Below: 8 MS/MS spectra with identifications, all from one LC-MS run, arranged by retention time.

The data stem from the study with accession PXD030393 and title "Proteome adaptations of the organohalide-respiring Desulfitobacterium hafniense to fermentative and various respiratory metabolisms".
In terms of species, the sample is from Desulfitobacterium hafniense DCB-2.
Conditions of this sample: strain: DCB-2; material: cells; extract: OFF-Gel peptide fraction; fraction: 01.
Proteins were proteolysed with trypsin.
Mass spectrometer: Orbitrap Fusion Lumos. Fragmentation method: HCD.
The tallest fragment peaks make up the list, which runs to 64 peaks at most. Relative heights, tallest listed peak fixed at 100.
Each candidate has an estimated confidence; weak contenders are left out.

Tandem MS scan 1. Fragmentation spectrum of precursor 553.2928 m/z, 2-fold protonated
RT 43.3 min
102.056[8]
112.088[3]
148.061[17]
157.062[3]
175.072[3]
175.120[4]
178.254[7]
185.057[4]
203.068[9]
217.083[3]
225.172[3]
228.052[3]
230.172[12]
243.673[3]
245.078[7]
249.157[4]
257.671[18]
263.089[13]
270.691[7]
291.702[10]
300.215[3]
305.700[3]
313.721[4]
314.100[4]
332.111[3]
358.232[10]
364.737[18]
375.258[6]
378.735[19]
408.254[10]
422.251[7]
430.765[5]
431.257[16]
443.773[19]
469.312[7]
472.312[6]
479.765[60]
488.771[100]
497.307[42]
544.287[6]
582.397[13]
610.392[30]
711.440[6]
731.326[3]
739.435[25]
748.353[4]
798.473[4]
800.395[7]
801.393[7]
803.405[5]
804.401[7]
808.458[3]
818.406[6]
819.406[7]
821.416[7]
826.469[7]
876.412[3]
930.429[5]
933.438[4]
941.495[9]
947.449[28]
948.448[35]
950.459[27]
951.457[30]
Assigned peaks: 102.056 imm. E, 112.088 imm. R-17, 148.061 y(1), 230.172 tag ion, 245.078 y(2)-18, 263.089 y(2), 332.111 y(3)-18, 358.232 b(1), 378.735 b(4)^2, 422.251 b(5)^2, 479.765 b(6)^2, 497.307 b(2)-17, 544.287 precursor-18^2, 610.392 b(3)-17, 731.326 y(6)-17, 739.435 b(4)-17, 748.353 y(6), 826.469 b(5)-17, 941.495 b(6)-17
Assignment: [TMT6plex]-QRIESDE [0.90]
Molecular formula: C42[13C]4H77N12[15N]O18; Monoisotopic mass: 1104.5614 Da; Error: +8.7 ppm; Organism: Desulfitobacterium hafniense; Measured neutral mass: 1104.571 Da; Stretches of unproven order: R2-E4

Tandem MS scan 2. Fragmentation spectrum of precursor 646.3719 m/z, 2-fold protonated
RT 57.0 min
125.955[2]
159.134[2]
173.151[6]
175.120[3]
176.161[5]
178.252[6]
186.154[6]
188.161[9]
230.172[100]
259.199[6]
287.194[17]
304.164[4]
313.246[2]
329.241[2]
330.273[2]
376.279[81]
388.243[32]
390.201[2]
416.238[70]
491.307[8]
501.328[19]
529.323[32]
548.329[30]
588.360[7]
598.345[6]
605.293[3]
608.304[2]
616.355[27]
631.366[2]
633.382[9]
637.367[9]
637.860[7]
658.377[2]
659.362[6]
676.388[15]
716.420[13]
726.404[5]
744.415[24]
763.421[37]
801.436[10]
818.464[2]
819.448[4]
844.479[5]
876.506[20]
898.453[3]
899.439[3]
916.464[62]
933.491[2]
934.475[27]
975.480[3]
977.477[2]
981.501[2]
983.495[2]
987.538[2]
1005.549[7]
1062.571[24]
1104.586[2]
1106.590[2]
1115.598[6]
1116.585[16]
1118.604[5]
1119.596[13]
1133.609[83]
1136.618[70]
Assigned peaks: 230.172 tag ion, 259.199 a(1), 287.194 b(1), 376.279 y(1), 388.243 a(2), 416.238 b(2), 491.307 y(2), 501.328 a(3), 529.323 b(3), 548.329 y(3), 588.360 a(4), 598.345 b(4)-18, 616.355 b(4), 637.367 precursor-18^2, 637.860 precursor-17^2, 658.377 y(4)-18, 659.362 y(4)-17, 676.388 y(4), 716.420 a(5), 726.404 b(5)-18, 744.415 b(5), 763.421 y(5), 801.436 b(6), 876.506 y(6), 898.453 b(7)-18, 899.439 b(7)-17, 916.464 b(7), 987.538 y(7)-18, 1005.549 y(7)
Assignment: [TMT6plex]-GELSQGDK[TMT6plex] [0.99]
Molecular formula: C49[13C]8H96N12[15N]2O19; Monoisotopic mass: 1290.7185 Da; Error: +8.3 ppm; Organism: Desulfitobacterium hafniense; Measured neutral mass: 1290.729 Da; Stretches of unproven order: none

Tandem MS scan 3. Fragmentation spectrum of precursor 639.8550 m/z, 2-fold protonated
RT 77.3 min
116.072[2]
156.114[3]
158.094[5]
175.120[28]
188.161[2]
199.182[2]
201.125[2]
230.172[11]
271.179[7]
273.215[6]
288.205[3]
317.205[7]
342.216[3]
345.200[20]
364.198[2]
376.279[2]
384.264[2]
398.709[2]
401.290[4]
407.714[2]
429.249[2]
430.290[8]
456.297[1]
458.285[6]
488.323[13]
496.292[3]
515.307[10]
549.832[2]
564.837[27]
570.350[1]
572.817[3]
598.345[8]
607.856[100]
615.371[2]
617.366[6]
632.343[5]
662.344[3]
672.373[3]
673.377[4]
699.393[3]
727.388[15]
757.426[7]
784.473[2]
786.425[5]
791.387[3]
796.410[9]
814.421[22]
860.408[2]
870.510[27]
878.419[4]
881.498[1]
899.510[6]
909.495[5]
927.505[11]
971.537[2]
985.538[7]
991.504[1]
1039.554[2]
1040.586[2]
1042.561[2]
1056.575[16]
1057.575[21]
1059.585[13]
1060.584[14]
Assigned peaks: 158.094 y(1)-17, 175.120 y(1), 230.172 tag ion, 271.179 y(2)-17, 288.205 y(2), 317.205 a(1), 345.200 b(1), 384.264 y(3)-17, 401.290 y(3), 430.290 a(2), 458.285 b(2), 488.323 y(4), 515.307 b(3), 598.345 b(4)-64, 607.856 precursor-64^2, 617.366 y(5), 662.344 b(4), 727.388 b(5)-64, 757.426 y(7)-64, 791.387 b(5), 814.421 b(6)-64, 860.408 b(6)-18, 870.510 y(8)-64, 878.419 b(6), 927.505 b(7)-64, 991.504 b(7), 1040.586 b(8)-64
Assignment: [TMT6plex]-DLGM[Oxidation]ESLIR [0.99]
Molecular formula: C51[13C]4H96N13[15N]O18S; Monoisotopic mass: 1277.6852 Da; Error: +8.0 ppm; Organism: Desulfitobacterium hafniense; Measured neutral mass: 1277.695 Da; Stretches of unproven order: none

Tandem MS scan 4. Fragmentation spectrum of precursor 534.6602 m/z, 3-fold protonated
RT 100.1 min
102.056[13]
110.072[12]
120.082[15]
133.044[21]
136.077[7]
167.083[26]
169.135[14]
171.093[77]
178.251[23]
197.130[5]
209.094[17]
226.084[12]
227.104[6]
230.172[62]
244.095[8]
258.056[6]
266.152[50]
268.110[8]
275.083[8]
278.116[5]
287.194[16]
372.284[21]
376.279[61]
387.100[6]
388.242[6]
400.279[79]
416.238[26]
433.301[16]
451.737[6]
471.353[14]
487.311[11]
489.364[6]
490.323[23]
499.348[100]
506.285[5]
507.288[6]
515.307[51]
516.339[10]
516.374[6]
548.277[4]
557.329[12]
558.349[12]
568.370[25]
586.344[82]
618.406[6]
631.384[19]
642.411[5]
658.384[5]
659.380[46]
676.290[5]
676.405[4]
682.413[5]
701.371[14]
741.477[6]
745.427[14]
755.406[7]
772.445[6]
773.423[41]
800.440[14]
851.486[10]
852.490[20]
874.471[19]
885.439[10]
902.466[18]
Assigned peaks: 102.056 imm. E, 230.172 tag ion, 287.194 b(1), 372.284 a(2), 376.279 y(1), 400.279 b(2), 471.353 y(2)-18, 487.311 a(3), 489.364 y(2), 515.307 b(3), 618.406 y(3), 701.371 b(5), 772.445 a(6), 800.440 b(6)
Assignment: [TMT6plex]-GLDEGVLAEIK[TMT6plex] [0.99]
Molecular formula: C66[13C]8H126N14[15N]2O22; Monoisotopic mass: 1600.9442 Da; Error: +9.1 ppm; Organism: Desulfitobacterium hafniense; Measured neutral mass: 1600.959 Da; Stretches of unproven order: E4-G5, L7-A8

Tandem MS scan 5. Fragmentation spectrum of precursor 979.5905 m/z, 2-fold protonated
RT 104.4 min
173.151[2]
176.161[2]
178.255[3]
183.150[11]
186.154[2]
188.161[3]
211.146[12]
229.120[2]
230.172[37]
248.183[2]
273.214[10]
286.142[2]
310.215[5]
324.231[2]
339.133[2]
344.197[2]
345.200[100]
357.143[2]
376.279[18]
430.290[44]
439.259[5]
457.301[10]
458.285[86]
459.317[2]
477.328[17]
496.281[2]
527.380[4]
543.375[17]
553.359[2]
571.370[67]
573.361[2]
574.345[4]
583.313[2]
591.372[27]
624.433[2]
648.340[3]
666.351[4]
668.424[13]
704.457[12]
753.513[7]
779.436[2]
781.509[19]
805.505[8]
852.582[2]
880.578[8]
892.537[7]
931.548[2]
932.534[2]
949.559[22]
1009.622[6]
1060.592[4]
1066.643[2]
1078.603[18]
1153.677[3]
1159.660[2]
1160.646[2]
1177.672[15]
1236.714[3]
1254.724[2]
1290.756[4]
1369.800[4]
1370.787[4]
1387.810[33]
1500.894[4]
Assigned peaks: 183.150 int LP-28, 211.146 int LP, 229.120 int VE, 230.172 tag ion, 286.142 int VEG, 310.215 int PIV, 324.231 int ILP, 345.200 b(1), 376.279 y(1), 430.290 a(2), 439.259 int PIVE, 458.285 b(2), 459.317 y(2)-18, 477.328 y(2), 496.281 int PIVEG, 543.375 a(3), 553.359 b(3)-18, 571.370 b(3), 573.361 y(3)-18, 574.345 y(3)-17, 583.313 int PIVEGS, 591.372 y(3), 668.424 b(4), 704.457 y(4), 753.513 a(5), 781.509 b(5), 805.505 y(5), 852.582 a(6), 880.578 b(6), 892.537 y(6), 931.548 y(7)-18, 932.534 y(7)-17, 949.559 y(7), 1009.622 b(7), 1060.592 y(8)-18, 1066.643 b(8), 1078.603 y(8), 1153.677 b(9), 1159.660 y(9)-18, 1160.646 y(9)-17, 1177.672 y(9), 1236.714 b(10)-18, 1254.724 b(10), 1290.756 y(10), 1369.800 y(11)-18, 1370.787 y(11)-17, 1387.810 y(11), 1500.894 y(12)
Assignment: [TMT6plex]-DILPIVEGSTINTK[TMT6plex] [0.99]
Molecular formula: C82[13C]8H154N18[15N]2O27; Monoisotopic mass: 1957.1501 Da; Error: +8.3 ppm; Organism: Desulfitobacterium hafniense; Measured neutral mass: 1957.166 Da; Stretches of unproven order: none

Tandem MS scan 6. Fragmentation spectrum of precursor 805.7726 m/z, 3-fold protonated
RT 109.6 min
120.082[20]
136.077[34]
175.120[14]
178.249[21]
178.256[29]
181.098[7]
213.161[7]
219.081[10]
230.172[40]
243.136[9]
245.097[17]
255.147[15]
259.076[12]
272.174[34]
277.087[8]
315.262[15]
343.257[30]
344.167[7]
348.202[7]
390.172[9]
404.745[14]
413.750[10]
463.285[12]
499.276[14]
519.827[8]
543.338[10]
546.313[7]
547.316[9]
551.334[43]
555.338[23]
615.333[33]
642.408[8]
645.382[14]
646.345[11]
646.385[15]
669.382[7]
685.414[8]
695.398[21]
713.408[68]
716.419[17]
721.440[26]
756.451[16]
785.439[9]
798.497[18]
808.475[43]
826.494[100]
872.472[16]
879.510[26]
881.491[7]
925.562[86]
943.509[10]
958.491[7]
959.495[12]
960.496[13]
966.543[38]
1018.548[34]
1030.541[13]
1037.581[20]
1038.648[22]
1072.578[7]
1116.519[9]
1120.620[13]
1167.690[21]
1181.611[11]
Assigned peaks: 175.120 y(1), 213.161 int IV, 219.081 int M[Oxidation]A, 230.172 tag ion, 243.136 int LE, 245.097 int PM[Oxidation], 255.147 y(2)-17, 259.076 int EM[Oxidation]-18, 272.174 y(2), 277.087 int EM[Oxidation], 315.262 a(1), 343.257 b(1), 344.167 int PM[Oxidation]V, 390.172 int LEM[Oxidation], 551.334 y(5)-64, 555.338 b(3), 615.333 y(5), 685.414 a(5), 695.398 b(5)-18, 713.408 b(5), 721.440 y(7)-64, 785.439 y(7), 798.497 a(6), 808.475 b(6)-18, 826.494 b(6), 872.472 y(8), 879.510 y(9)-64, 925.562 b(7), 943.509 y(9), 966.543 y(10)-64, 1030.541 y(10), 1037.581 y(11)-64, 1038.648 b(8), 1167.690 b(9)
Assignment: [TMT6plex]-LPDGTIVLEM[Oxidation]ASASGLPM[Oxidation]VPR [0.99]
Molecular formula: C102[13C]4H180N25[15N]O33S2; Monoisotopic mass: 2414.2752 Da; Error: +8.6 ppm; Organism: Desulfitobacterium hafniense; Measured neutral mass: 2414.296 Da; Stretches of unproven order: P2-D3, G4-T5, M10-A11, G15-L16, P17-V19

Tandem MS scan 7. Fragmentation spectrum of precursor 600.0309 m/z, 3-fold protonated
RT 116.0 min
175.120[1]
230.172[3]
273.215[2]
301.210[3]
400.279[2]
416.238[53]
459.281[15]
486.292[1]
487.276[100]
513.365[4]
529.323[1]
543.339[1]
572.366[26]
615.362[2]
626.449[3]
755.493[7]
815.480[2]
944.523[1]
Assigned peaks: 175.120 y(1), 230.172 tag ion, 400.279 b(2), 513.365 b(3), 615.362 y(6), 626.449 b(4), 755.493 b(5), 815.480 y(8), 944.523 y(9)
Assignment: [TMT6plex]-GLLLEVESLQGAAIR [0.90]
Molecular formula: C77[13C]4H141N20[15N]O24; Monoisotopic mass: 1797.0563 Da; Error: +8.1 ppm; Organism: Desulfitobacterium hafniense; Measured neutral mass: 1797.071 Da; Stretches of unproven order: G1-L2, S8-L9, Q10-I14

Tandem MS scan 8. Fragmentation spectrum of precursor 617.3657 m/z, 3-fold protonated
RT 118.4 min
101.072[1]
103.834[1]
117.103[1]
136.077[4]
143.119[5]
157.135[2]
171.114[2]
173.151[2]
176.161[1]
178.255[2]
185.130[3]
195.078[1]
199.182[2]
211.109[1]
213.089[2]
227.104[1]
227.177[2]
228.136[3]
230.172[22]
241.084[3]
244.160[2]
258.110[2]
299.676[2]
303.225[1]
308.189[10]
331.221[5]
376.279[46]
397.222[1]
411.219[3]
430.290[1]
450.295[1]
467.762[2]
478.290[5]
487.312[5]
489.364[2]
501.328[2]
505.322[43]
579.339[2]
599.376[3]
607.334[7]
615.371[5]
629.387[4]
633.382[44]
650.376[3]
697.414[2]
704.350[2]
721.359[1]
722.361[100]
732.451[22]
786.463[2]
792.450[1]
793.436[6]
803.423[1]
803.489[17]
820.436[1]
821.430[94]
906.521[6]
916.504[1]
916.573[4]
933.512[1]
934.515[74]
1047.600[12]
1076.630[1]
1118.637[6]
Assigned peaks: 101.072 imm. Q, 143.119 int AV-28, 157.135 int LA-28, 171.114 int AV, 185.130 int LA, 199.182 int LL-28, 227.177 int LL, 228.136 int VQ, 230.172 tag ion, 244.160 y(2)-18^2, 258.110 int QE, 303.225 a(1), 308.189 y(3)-18^2, 331.221 b(1), 376.279 y(1), 450.295 a(2), 478.290 b(2), 487.312 y(2)-18, 505.322 y(2), 579.339 a(3), 607.334 b(3), 615.371 y(3)-18, 633.382 y(3), 704.350 b(4)-18, 722.361 b(4), 732.451 y(4), 786.463 y(5)-17, 793.436 a(5), 803.423 b(5)-18, 803.489 y(5), 821.430 b(5), 906.521 a(6), 916.504 b(6)-18, 916.573 y(6), 934.515 b(6), 1047.600 b(7), 1118.637 b(8)
Assignment: [TMT6plex]-TFEDVLLAVQEK[TMT6plex] [0.99]
Molecular formula: C79[13C]8H142N16[15N]2O25; Monoisotopic mass: 1849.0603 Da; Error: +8.1 ppm; Organism: Desulfitobacterium hafniense; Measured neutral mass: 1849.075 Da; Stretches of unproven order: none